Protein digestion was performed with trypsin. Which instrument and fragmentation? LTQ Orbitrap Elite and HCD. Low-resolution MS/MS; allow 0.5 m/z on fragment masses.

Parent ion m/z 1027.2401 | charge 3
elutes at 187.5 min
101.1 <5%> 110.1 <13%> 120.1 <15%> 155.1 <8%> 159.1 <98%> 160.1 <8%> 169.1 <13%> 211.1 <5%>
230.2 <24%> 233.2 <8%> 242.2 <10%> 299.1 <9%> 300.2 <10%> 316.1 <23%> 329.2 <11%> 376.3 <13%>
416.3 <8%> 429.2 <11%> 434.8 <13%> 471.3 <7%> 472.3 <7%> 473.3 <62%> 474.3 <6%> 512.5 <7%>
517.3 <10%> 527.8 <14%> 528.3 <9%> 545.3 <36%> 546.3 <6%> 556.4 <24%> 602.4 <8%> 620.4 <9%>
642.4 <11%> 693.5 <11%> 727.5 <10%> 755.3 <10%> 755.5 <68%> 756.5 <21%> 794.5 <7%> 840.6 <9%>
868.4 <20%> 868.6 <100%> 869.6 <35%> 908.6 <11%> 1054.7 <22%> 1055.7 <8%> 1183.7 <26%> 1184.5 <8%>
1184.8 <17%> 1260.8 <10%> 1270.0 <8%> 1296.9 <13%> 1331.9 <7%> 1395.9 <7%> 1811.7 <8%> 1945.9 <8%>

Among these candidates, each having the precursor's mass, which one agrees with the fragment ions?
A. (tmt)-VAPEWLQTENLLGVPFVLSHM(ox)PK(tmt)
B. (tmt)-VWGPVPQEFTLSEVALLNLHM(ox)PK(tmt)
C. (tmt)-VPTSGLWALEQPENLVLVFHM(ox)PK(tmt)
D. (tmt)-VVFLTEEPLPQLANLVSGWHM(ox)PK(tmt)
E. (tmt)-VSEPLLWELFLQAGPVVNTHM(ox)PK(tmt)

E, namely (tmt)-VSEPLLWELFLQAGPVVNTHM(ox)PK(tmt). Matches among the b and y ions: 6 for A, 6 for B, 6 for C, 5 for D and 13 for E.

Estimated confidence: 99%
Ion assignments: 110.1 imm(H) | 120.1 imm(F) | 159.1 imm(W) | 329.2 b(1) | 376.3 y(1) | 416.3 b(2) | 434.8 b(6)^2 | 473.3 y(2) | 474.3 y(2) isotope | 517.3 a(3) | 545.3 b(3) | 546.3 b(3) isotope | 602.4 y(3)-18 | 620.4 y(3) | 642.4 b(4) | 727.5 a(5) | 755.5 b(5) | 756.5 b(5) isotope | 840.6 a(6) | 868.6 b(6) | 869.6 b(6) isotope | 1054.7 b(7) or b(17)^2 | 1183.7 b(8) | 1296.9 b(9) | 1395.9 y(11)